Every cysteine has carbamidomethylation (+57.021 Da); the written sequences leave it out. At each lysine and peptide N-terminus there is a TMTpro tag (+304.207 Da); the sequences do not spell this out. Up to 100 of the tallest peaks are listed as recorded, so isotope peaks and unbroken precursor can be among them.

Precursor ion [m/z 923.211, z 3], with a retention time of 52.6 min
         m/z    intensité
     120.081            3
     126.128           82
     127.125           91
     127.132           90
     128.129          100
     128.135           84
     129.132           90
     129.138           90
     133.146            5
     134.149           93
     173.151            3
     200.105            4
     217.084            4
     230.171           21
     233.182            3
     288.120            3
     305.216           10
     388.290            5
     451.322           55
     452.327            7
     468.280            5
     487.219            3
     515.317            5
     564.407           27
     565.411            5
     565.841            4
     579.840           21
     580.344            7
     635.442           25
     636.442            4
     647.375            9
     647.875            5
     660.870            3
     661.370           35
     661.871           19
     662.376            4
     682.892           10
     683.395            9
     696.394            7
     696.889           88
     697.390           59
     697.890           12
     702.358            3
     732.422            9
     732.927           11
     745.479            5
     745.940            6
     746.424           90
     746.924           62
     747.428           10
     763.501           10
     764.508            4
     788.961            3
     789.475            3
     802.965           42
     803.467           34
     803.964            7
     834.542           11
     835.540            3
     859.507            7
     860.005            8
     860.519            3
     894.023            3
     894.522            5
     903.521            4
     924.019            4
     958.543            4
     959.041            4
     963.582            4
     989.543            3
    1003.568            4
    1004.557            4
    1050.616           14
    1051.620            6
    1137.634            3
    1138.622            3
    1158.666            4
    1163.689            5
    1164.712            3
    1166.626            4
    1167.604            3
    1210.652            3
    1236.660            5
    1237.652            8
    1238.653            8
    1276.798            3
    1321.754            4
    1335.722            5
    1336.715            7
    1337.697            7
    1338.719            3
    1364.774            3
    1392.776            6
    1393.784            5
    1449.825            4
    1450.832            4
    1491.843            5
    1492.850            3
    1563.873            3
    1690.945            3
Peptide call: YKEEYAVLISEAQAIK
Assignment confidence: very strong
Formula: C109[13C]21H210N22[15N]6O36
Calculated mass: 2766.5989 Da
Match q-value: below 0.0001
Measured neutral mass: 2766.611 Da
Order not fixed by the main ion series: K2-E3
Fragment assignments:
ion	m/z
y1	451.322
y2	564.407
y3	635.442
y4	763.501
y5	834.542
y6	963.582
y7	1050.616
y8	1163.689
y9	1276.798
b1	468.280
b3²⁺	515.317
b4	1158.666
b4²⁺	579.840
b5²⁺	661.370
b6	1392.776
b6²⁺	696.889
b7	1491.843
b7²⁺	746.424
b8²⁺	802.965
b9²⁺	859.507
b10-H2O²⁺	894.023
b10-NH3²⁺	894.522
b11-H2O²⁺	958.543
a6	1364.774
internal-AQ	200.105
internal-SE	217.084
internal-SEA	288.120
intact tag	305.216
tag reporter	126.128
tag reporter	127.125
tag reporter	127.132
tag reporter	128.129
tag reporter	128.135
tag reporter	129.132
tag reporter	129.138
tag reporter	133.146
tag reporter	134.149
y1 iso1	452.327
y2 iso1	565.411
b4²⁺ iso1	580.344
y3 iso1	636.442
b5²⁺ iso1	661.871
b5²⁺ iso2	662.376
b6²⁺ iso1	697.390
b6²⁺ iso2	697.890
b7²⁺ iso1	746.924
b7²⁺ iso2	747.428
y4 iso1	764.508
b8²⁺ iso1	803.467
b8²⁺ iso2	803.964
y5 iso1	835.540
b9²⁺ iso1	860.005
b11-H2O²⁺ iso1	959.041
y7 iso1	1051.620
b6 iso1	1393.784
b7 iso1	1492.850

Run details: The sample analysed here came from Mus musculus. Experimental condition: material: medial prefrontal cortex. The proteins underwent trypsin digestion. Data acquired on Orbitrap Fusion Lumos.